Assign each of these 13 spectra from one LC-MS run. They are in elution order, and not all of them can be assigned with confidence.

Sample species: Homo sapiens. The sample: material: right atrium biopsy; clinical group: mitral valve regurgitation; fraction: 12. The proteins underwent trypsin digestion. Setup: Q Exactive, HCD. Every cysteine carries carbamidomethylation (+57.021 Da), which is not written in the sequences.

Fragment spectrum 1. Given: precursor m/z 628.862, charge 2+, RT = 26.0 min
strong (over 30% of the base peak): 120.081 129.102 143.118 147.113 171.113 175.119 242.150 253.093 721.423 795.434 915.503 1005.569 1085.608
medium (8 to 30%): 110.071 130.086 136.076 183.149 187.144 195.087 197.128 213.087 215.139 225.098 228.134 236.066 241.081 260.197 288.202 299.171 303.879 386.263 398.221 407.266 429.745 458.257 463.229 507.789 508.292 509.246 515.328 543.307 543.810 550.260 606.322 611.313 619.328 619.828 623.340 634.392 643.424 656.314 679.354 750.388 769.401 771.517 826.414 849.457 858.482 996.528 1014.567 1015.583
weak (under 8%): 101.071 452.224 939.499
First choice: AVAVGHSQVFLK via the M+1 peak
Conf.: near certain, 99%
From protein: Unconventional myosin-XVIIIb (MYO18B, Q8IUG5) | Taxon: Homo sapiens
Peak assignments:
ion	m/z
y1+	147.113
y2+	260.197
y3+	407.266
y5+	634.392
y6+	721.423
y7+	858.482
y7++	429.745
y8+	915.503
y8++	458.257
y9+	1014.567
y9++	507.789
y10+	1085.608
y10++	543.307
b2+	171.113
b3+	242.150
b8+	750.388
b9+	849.457
b10+	996.528
y1-H2O+	129.102
y1-NH3+	130.086
a2+	143.118
GH internal	195.087
HS internal	225.098
QV internal	228.134
HSQV internal	452.224
imm. Q	101.071
imm. H	110.071
imm. F	120.081
y9++ iso1	508.292
y10++ iso1	543.810

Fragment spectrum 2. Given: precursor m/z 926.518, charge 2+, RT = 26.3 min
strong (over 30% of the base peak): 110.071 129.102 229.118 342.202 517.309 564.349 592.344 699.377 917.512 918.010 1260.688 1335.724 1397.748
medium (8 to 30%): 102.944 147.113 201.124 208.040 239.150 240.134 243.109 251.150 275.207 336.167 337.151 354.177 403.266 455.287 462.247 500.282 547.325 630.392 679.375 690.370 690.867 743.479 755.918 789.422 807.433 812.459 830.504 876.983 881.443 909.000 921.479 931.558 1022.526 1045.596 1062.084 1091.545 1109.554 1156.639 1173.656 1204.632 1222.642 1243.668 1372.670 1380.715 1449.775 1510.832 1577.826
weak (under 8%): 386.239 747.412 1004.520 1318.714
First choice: VQ[Deamidated]LLHSQNTSLINQKK
Conf.: near certain, 99%
Peak assignments:
ion	m/z
y1+	147.113
y2+	275.207
y3+	403.266
y4+	517.309
y5+	630.392
y6+	743.479
y7+	830.504
y8+	931.558
y9+	1045.596
y10+	1173.656
y11+	1260.688
y12+	1397.748
y12++	699.377
y13+	1510.832
y13++	755.918
y14++	812.459
y15++	876.983
b2+	229.118
b3+	342.202
b4+	455.287
b5+	592.344
b6+	679.375
b7+	807.433
b8+	921.479
b9+	1022.526
b10+	1109.554
b11+	1222.642
b12+	1335.724
b13+	1449.775
b14+	1577.826
b14++	789.422
y1-H2O+	129.102
y3-NH3+	386.239
y4-NH3+	500.282
y10-NH3+	1156.639
y11-NH3+	1243.668
y12-NH3+	1380.715
y12-H2O++	690.370
y12-NH3++	690.867
y13-NH3++	747.412
b9-H2O+	1004.520
b10-H2O+	1091.545
b11-H2O+	1204.632
a2+	201.124
a5+	564.349
precursor-H2O++	917.512
precursor-NH3++	918.010
QN internal	243.109
LH internal	251.150
imm. H	110.071

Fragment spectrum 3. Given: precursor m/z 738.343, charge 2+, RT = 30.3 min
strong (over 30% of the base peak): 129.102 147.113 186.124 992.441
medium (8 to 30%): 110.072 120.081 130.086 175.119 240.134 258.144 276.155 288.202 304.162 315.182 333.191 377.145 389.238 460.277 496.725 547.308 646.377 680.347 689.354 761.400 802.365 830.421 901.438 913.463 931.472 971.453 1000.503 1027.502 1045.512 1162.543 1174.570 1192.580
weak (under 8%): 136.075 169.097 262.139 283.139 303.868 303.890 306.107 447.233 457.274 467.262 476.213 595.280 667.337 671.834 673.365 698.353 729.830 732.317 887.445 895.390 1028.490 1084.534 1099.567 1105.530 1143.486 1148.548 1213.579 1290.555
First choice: GKFNTS[Phospho]DVSAIEK
Conf.: very likely, 95%
Could also be: GKFNT[Phospho]SDVSAIEK (long shot, 5%)
The fragments leave the site open.
From protein: Hexokinase-1 (HK1, P19367) | Taxon: Homo sapiens
Peak assignments, taking the likeliest candidate:
ion	m/z
y1+	147.113
y2+	276.155
y3+	389.238
y4+	460.277
y5+	547.308
y6+	646.377
y7+	761.400
y10+	1143.486
y11+	1290.555
b2+	186.124
b3+	333.191
b4+	447.233
y1-H2O+	129.102
y1-NH3+	130.086
y2-H2O+	258.144
y8-H3PO4+	830.421
y9-H3PO4+	931.472
y10-H3PO4+	1045.512
y11-H3PO4+	1192.580
b2-NH3+	169.097
b3-H2O+	315.182
precursor-H3PO4++	689.354
precursor-NH3++	729.830
imm. F	120.081

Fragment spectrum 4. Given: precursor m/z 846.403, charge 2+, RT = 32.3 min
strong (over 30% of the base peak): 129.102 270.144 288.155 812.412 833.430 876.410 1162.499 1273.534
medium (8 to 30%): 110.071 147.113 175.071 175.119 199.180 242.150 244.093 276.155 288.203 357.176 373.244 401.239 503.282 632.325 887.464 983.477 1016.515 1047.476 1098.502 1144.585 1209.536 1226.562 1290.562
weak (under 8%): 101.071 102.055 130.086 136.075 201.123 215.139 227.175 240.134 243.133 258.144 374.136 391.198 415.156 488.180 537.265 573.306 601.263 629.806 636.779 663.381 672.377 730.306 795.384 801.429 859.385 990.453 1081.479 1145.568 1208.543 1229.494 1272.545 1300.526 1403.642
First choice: SSLIQDGNPM[Oxidation]ENLEK via the M+1 peak
Conf.: very likely, 90%
Could also be: SSLIQDGNP[Oxidation]MENLEK via the M+1 peak (long shot, 5%)
The fragments leave the site open.
From protein: E3 ubiquitin-protein ligase TRIM63 (TRIM63, Q969Q1) | Taxon: Homo sapiens
Peak assignments, taking the likeliest candidate:
ion	m/z
y1+	147.113
y2+	276.155
y4+	503.282
y5+	632.325
y7+	876.410
y8+	990.453
y9+	1047.476
y10+	1162.499
y11+	1290.562
y12+	1403.642
b2+	175.071
b3+	288.155
b4+	401.239
y1-H2O+	129.102
y1-NH3+	130.086
y2-H2O+	258.144
y7-CH4SO+	812.412
y7-NH3+	859.385
y9-CH4SO+	983.477
y10-CH4SO+	1098.502
y11-CH4SO+	1226.562
y11-H2O+	1272.545
y11-NH3+	1273.534
y11-H2O++	636.779
b3-H2O+	270.144
a4+	373.244
LI-CO internal	199.180
SL internal	201.123
LE-CO internal	215.139
LI internal	227.175
IQ internal	242.150
LE internal	243.133
QD internal	244.093
IQD internal	357.176
PM[Oxidation]E internal	374.136
QDGN internal	415.156
NPM[Oxidation]E internal	488.180
PM[Oxidation]ENL internal	601.263
PM[Oxidation]ENLE internal	730.306
imm. Q	101.071
imm. E	102.055

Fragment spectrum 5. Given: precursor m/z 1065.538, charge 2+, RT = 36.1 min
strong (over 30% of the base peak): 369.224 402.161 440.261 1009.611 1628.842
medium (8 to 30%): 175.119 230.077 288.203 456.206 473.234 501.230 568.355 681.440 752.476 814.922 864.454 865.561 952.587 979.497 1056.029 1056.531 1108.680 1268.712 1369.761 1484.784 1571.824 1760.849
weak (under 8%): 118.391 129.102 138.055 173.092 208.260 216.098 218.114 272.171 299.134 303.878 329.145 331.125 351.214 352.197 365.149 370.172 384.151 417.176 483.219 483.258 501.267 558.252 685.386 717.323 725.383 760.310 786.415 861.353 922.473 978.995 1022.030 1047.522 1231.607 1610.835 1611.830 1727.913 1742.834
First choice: ATNDVGSDTCVGSIALKAPPR via the M+1 peak
Conf.: near certain, 99%
From protein: Titin (TTN, Q8WZ42) | Taxon: Homo sapiens
Peak assignments:
ion	m/z
y1+	175.119
y2+	272.171
y3+	369.224
y4+	440.261
y5+	568.355
y6+	681.440
y7+	752.476
y8+	865.561
y9+	952.587
y10+	1009.611
y11+	1108.680
y12+	1268.712
y13+	1369.761
y13++	685.386
y14+	1484.784
y15+	1571.824
y15++	786.415
y16+	1628.842
y16++	814.922
y17+	1727.913
y17++	864.454
y19++	978.995
b2+	173.092
b4+	402.161
b5+	501.230
b6+	558.252
b8+	760.310
b9+	861.353
b18+	1760.849
y3-H2O+	351.214
y3-NH3+	352.197
y16-H2O+	1610.835
b4-H2O+	384.151
b5-H2O+	483.219
b18-H2O+	1742.834
a5+	473.234
precursor-H2O++	1056.029
precursor-NH3++	1056.531
TN internal	216.098
ND internal	230.077
NDV internal	329.145
TND internal	331.125
y19++ iso1	979.497
y16-H2O+ iso1	1611.830

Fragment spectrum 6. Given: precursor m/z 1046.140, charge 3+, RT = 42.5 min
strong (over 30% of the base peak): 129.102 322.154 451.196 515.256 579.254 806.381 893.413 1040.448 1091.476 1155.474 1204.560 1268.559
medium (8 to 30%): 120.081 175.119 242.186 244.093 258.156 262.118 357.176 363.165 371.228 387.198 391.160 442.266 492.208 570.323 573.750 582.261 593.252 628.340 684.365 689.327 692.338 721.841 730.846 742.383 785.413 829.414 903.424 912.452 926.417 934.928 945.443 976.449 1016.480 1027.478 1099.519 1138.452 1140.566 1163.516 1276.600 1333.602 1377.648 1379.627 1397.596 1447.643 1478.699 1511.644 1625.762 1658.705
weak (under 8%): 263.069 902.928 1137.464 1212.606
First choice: LKEAQNTCAM[Oxidation]LTTFNEIDMSNIQEM[Dioxidation]R
Conf.: toss-up, 55%
Could also be: LKEAQNTCAM[Oxidation]LTTFNEIDM[Dioxidation]SNIQEMR (long shot, 30%); another sequence or form (long shot, 15%)
The fragments leave the site open.
From protein: Dihydrolipoyllysine-residue succinyltransferase component of 2-oxoglutarate dehydrogenase complex, mitochondrial (DLST, P36957) | Taxon: Homo sapiens
Peak assignments, taking the likeliest candidate:
ion	m/z
y1+	175.119
y8+	1040.448
y9+	1155.474
y10+	1268.559
y11+	1397.596
y12+	1511.644
y13+	1658.705
b2+	242.186
b3+	371.228
b4+	442.266
b5+	570.323
b6+	684.365
b7+	785.413
b8+	945.443
b9+	1016.480
b10+	1163.516
b10++	582.261
b11+	1276.600
b12+	1377.648
b12++	689.327
b13+	1478.699
b14+	1625.762
b16++	934.928
y9-H2O+	1137.464
y9-NH3+	1138.452
b10-CH4SO+	1099.519
b10-NH3++	573.750
b11-CH4SO+	1212.606
b13-H2O++	730.846
b16-NH3++	926.417
NE internal	244.093
FN internal	262.118
NEI internal	357.176
TFN internal	363.165
FNE internal	391.160
TFNE internal	492.208
imm. F	120.081

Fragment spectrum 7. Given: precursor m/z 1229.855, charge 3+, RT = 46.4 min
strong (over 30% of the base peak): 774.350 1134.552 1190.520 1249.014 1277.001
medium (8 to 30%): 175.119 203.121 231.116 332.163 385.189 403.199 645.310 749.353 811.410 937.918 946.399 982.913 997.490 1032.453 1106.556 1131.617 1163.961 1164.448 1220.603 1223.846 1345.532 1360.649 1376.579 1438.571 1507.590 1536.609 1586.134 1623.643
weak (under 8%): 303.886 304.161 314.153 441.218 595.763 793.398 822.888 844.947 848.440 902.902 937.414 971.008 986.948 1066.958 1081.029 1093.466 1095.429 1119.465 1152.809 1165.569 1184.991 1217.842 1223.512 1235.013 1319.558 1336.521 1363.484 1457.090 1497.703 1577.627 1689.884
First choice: MVTALGTHWHPEHFCCVSCGEPFGDEGFHER via the M+1 peak
Conf.: near certain, 99%
From protein: Transforming growth factor beta-1-induced transcript 1 protein (TGFB1I1, O43294) | Taxon: Homo sapiens
Peak assignments:
ion	m/z
y1+	175.119
y2+	304.161
y3+	441.218
y5+	645.310
y6+	774.350
y8+	946.399
y9+	1093.466
y10+	1190.520
y10++	595.763
y11+	1319.558
y12+	1376.579
y13+	1536.609
y14+	1623.643
y18++	1095.429
y19++	1163.961
y21++	1277.001
y22++	1345.532
y23++	1438.571
y26++	1586.134
y29+++	1152.809
b2+	231.116
b3+	332.163
b4+	403.199
b8+	811.410
b9+	997.490
b10+	1134.552
b12+	1360.649
b13+	1497.703
b13++	749.353
b14++	822.888
b15++	902.902
b16++	982.913
b17++	1032.453
b21++	1249.014
b25++	1457.090
y22-H2O++	1336.521
y26-NH3++	1577.627
b3-H2O+	314.153
b4-H2O+	385.189
b8-H2O+	793.398
b18-H2O++	1066.958
a2+	203.121
a10+	1106.556
precursor-H2O+++	1223.512
precursor-NH3+++	1223.846

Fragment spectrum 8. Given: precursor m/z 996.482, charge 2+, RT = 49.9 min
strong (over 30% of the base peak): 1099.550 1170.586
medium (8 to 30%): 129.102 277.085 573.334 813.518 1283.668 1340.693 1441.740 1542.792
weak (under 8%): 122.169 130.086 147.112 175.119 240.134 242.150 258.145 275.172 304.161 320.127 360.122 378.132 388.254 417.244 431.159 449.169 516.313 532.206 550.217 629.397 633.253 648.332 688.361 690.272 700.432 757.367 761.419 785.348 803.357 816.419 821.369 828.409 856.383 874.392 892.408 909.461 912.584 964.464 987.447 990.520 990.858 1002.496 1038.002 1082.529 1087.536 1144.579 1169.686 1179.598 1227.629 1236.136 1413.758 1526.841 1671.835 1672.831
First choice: TAM[Oxidation]ETTGLAPWQDGVLER via the M+1 peak
Conf.: near certain, 99%
From protein: F-box only protein 40 (FBXO40, Q9UH90) | Taxon: Homo sapiens
Peak assignments:
ion	m/z
y1+	175.119
y2+	304.161
y3+	417.244
y4+	516.313
y5+	573.334
y6+	688.361
y7+	816.419
y8+	1002.496
y9+	1099.550
y10+	1170.586
y11+	1283.668
y12+	1340.693
y13+	1441.740
y14+	1542.792
y15+	1671.835
b3+	320.127
b4+	449.169
b5+	550.217
b8+	821.369
b9+	892.408
y9-NH3+	1082.529
b4-H2O+	431.159
b5-H2O+	532.206
b6-H2O+	633.253
b7-H2O+	690.272
b8-CH4SO+	757.367
b8-H2O+	803.357
b9-CH4SO+	828.409
b9-H2O+	874.392
GLA internal	242.150
M[Oxidation]E internal	277.085
M[Oxidation]ET-H2O internal	360.122
M[Oxidation]ET internal	378.132
y15+ iso1	1672.831

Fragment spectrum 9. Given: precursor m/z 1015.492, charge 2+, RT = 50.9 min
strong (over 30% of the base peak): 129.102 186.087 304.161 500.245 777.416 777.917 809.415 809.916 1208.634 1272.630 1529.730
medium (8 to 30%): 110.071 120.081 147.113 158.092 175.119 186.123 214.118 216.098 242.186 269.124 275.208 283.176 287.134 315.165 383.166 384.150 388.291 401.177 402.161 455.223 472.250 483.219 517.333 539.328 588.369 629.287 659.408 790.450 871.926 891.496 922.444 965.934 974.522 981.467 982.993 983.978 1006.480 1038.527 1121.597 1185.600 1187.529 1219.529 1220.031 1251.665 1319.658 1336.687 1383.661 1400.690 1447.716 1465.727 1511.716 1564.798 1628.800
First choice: NATNVEQSFM[Oxidation]TMAAEIKK via the M+1 peak
Conf.: near certain, 99%
From protein: Ras-related protein Rab-1A (RAB1A, P62820) | Taxon: Homo sapiens
Peak assignments:
ion	m/z
y1+	147.113
y2+	275.208
y3+	388.291
y4+	517.333
y5+	588.369
y6+	659.408
y7+	790.450
y8+	891.496
y9+	1038.527
y10+	1185.600
y11+	1272.630
y12+	1400.690
y13+	1529.730
y14+	1628.800
y15++	871.926
y16++	922.444
b2+	186.087
b3+	287.134
b4+	401.177
b5+	500.245
b6+	629.287
y1-H2O+	129.102
y10-CH4SO+	1121.597
y11-CH4SO+	1208.634
y12-CH4SO+	1336.687
y12-NH3+	1383.661
y13-CH4SO+	1465.727
y13-H2O+	1511.716
y14-CH4SO+	1564.798
b3-H2O+	269.124
b4-H2O+	383.166
b4-NH3+	384.150
b5-NH3+	483.219
a2+	158.092
a5+	472.250
precursor-CH4SO++	982.993
precursor-NH3++	1006.480
NV-CO internal	186.123
NV internal	214.118
TN internal	216.098
IK internal	242.186
TNV internal	315.165
imm. F	120.081

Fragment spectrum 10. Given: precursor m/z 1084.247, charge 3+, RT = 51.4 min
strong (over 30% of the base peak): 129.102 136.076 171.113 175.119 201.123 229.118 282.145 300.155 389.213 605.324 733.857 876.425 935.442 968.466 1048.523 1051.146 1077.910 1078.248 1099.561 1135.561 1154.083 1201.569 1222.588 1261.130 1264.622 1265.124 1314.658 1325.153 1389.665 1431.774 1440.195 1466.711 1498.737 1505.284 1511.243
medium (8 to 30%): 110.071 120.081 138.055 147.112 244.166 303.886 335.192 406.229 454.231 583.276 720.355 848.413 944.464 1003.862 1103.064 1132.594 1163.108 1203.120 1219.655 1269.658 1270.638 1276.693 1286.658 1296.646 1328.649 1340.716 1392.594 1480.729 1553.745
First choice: KLAEQ[Deamidated]ELIETSERVQLLHSQNTSLINQK
Conf.: likely, 75%
Could also be: another sequence or form (long shot, 25%)
Peak assignments:
ion	m/z
y1+	147.112
y3+	389.213
y10+	1132.594
y11+	1269.658
y20++	1163.108
y21++	1219.655
y23++	1340.716
y26++	1505.284
b25++	1431.774
y1-H2O+	129.102
precursor-H2O+++	1078.248
imm. H	110.071

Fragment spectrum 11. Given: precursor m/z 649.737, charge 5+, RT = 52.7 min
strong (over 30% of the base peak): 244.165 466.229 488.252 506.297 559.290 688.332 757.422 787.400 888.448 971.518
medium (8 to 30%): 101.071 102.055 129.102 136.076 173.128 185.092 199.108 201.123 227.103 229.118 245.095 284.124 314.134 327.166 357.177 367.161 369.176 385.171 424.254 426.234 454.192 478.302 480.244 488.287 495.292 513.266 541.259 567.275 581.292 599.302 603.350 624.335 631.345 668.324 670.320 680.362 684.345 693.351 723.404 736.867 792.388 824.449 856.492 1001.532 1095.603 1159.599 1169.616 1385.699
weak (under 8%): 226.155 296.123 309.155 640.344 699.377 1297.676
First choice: KYTLPPGVDPTQVSSSLSPEGTLTVEAPM[Oxidation]PK via the M+2 peak
Conf.: very likely, 95%
From protein: Heat shock protein beta-1 (HSPB1, P04792) | Taxon: Homo sapiens
Peak assignments:
ion	m/z
y2+	244.165
y4+	488.252
y5+	559.290
y6+	688.332
y7+	787.400
y8+	888.448
y9+	1001.532
y11+	1159.599
y13+	1385.699
y13++	693.351
y14++	736.867
b4+	506.297
b5+	603.350
b7+	757.422
b8+	856.492
b9+	971.518
b11+	1169.616
b12+	1297.676
y1-H2O+	129.102
y2-H2O+	226.155
y4-CH4SO+	424.254
y5-CH4SO+	495.292
y6-CH4SO+	624.335
y6-H2O+	670.320
y7-CH4SO+	723.404
y8-CH4SO+	824.449
y11-CH4SO+	1095.603
y13-H2O++	684.345
b4-H2O+	488.287
a4+	478.302
SL-CO internal	173.128
SP internal	185.092
PT internal	199.108
SL internal	201.123
PE internal	227.103
VE internal	229.118
PM[Oxidation] internal	245.095
PEG internal	284.124
DPT-H2O internal	296.123
PTQ-H2O internal	309.155
DPT internal	314.134
PTQ internal	327.166
PGVD internal	369.176
PEGT internal	385.171
PTQV internal	426.234
PPGVD internal	466.229
PTQVS internal	513.266
PGVDPT internal	567.275
PEGTLT internal	599.302
imm. Q	101.071
imm. E	102.055
imm. Y	136.076

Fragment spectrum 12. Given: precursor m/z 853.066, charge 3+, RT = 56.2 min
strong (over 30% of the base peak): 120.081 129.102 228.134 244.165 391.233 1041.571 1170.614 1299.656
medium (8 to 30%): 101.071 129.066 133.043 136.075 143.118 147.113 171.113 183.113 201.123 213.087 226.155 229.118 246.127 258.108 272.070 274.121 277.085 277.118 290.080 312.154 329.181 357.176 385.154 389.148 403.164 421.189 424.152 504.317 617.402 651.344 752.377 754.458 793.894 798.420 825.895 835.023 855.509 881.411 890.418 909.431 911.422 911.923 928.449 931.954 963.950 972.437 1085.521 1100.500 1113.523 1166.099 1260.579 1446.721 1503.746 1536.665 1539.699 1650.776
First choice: GAVECLFEM[Oxidation]GFEEGETHLIFPK via the M+1 peak
Conf.: near certain, 99%
From protein: Peptide-N(4)-(N-acetyl-beta-glucosaminyl)asparagine amidase (NGLY1, Q96IV0) | Taxon: Homo sapiens
Peak assignments:
ion	m/z
y1+	147.113
y2+	244.165
y3+	391.233
y4+	504.317
y5+	617.402
y6+	754.458
y7+	855.509
y9+	1041.571
y10+	1170.614
y11+	1299.656
y12+	1446.721
y13+	1503.746
y13++	752.377
y14+	1650.776
y14++	825.895
y15++	890.418
y16++	963.950
y18++	1100.500
b2+	129.066
b3+	228.134
b4+	357.176
y1-H2O+	129.102
y2-H2O+	226.155
y14-CH4SO++	793.894
y15-H2O++	881.411
y16-CH4SO++	931.954
a2+	101.071
a4+	329.181
AV-CO internal	143.118
AV internal	171.113
VE-CO internal	201.123
VE internal	229.118
CL-CO internal	246.127
EC-H2O internal	272.070
CL internal	274.121
EM[Oxidation] internal	277.085
FE internal	277.118
EC internal	290.080
ECL-H2O internal	385.154
VEC internal	389.148
ECL internal	403.164
CLF internal	421.189
FEM[Oxidation] internal	424.152
imm. F	120.081
imm. C(cam)	133.043

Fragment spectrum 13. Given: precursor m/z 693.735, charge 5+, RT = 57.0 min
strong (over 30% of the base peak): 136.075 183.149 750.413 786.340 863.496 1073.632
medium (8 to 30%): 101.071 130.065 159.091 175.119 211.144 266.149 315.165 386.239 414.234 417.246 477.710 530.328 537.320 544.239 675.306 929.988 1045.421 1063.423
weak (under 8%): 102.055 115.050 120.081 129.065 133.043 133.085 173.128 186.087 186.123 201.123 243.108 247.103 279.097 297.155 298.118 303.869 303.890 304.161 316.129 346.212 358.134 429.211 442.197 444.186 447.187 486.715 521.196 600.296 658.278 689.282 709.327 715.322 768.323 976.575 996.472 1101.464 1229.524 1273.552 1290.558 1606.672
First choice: ISNVGEDSCTVQWEPPAYDGGQPILGYILER via the M+1 peak
Conf.: near certain, 99%
From protein: Myosin-binding protein C, cardiac-type (MYBPC3, Q14896) | Taxon: Homo sapiens
Peak assignments:
ion	m/z
y1+	175.119
y2+	304.161
y3+	417.246
y4+	530.328
y6+	750.413
y7+	863.496
y8+	976.575
y9+	1073.632
y9++	537.320
y17++	929.988
b2+	201.123
b3+	315.165
b4+	414.234
b6+	600.296
b7+	715.322
b10+	1063.423
b12+	1290.558
b3-H2O+	297.155
b10-H2O+	1045.421
a2+	173.128
a4+	386.239
GG internal	115.050
PI-CO internal	183.149
GQ internal	186.087
PI internal	211.144
GGQ internal	243.108
PPA internal	266.149
YD internal	279.097
WE-H2O internal	298.118
WE internal	316.129
DGGQ internal	358.134
PPAY internal	429.211
QWE internal	444.186
PAYD internal	447.187
PPAYD internal	544.239
imm. Q	101.071
imm. E	102.055
imm. C(cam)	133.043
imm. Y	136.075
imm. W	159.091